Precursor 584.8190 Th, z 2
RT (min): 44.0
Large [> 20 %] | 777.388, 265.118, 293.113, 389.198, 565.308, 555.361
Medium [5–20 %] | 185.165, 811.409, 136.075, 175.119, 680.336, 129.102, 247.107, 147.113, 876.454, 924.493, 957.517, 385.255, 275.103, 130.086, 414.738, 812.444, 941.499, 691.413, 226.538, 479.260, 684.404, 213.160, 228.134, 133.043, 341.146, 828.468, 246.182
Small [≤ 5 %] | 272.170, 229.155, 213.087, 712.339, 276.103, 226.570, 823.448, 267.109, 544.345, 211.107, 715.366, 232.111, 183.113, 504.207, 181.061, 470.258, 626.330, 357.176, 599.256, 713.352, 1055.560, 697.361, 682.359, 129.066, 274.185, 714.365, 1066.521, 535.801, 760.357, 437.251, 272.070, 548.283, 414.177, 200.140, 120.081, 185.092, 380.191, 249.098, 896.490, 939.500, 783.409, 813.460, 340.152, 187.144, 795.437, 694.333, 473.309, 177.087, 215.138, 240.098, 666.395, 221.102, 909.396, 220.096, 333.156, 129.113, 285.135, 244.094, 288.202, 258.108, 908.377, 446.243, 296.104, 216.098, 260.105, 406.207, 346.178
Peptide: LNEQEPGILR - fairly confident
Modified residues: none
Elemental formula: C50H85N15O17
Calculated mass: 1167.6248 Da
Mass error: -1.1 ppm
Intensity explained: 11%
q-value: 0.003
Protein's organism: Fervidobacterium changbaicum
Precursor neutral mass: 1167.623 Da
Assignments: 175.119 (y(1)+); 288.202 (y(2)+); 555.361 (y(5)+); 684.404 (y(6)+); 941.499 (y(8)+); 228.134 (b(2)+); 357.176 (b(3)+); 666.395 (y(6)-H2O+); 795.437 (y(7)-NH3+); 211.107 (b(2)-NH3+); 340.152 (b(3)-NH3+); 200.140 (a(2)+); 129.113 (imm(R))

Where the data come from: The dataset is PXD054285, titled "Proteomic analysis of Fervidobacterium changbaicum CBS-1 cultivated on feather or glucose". The material is from Fervidobacterium changbaicum. The sample: strain: CBS-1; genome: CP026721. Cleavage enzyme: trypsin. MS instrument: Orbitrap Exploris 480.